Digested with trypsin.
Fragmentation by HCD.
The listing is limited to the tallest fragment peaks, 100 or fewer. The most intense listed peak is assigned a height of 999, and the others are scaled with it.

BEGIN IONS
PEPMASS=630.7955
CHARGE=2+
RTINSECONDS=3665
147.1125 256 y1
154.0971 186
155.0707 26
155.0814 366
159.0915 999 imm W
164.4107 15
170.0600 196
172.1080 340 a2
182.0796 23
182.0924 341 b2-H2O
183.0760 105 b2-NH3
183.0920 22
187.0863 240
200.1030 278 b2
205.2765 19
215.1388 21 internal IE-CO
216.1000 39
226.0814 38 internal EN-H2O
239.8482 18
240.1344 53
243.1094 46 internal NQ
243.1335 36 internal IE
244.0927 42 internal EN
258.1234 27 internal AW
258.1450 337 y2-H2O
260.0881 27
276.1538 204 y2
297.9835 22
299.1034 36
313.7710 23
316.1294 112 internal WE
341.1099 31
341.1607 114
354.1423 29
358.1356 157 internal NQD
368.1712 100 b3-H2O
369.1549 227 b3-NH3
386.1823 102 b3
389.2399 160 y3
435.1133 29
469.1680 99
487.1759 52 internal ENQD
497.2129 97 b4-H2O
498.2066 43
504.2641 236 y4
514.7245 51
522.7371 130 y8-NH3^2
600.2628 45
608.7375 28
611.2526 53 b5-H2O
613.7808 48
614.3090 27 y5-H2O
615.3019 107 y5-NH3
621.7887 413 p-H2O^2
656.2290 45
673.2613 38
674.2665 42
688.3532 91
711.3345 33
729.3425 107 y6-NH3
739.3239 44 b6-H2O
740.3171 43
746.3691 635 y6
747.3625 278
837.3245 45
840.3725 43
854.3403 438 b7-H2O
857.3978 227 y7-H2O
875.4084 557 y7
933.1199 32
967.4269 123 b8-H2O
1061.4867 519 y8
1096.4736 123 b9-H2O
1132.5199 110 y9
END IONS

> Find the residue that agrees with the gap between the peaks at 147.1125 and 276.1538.
Observed difference: 129.0413. Matching residue: glutamate (E). Residue mass: 129.0426.

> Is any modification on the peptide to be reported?
None to report.

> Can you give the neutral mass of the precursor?
1259.576 Da, which is the difference m/z − 1.00728 multiplied by 2.

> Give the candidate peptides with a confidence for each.
QAWENQDIEK
Probability: 99%
Close rivals: -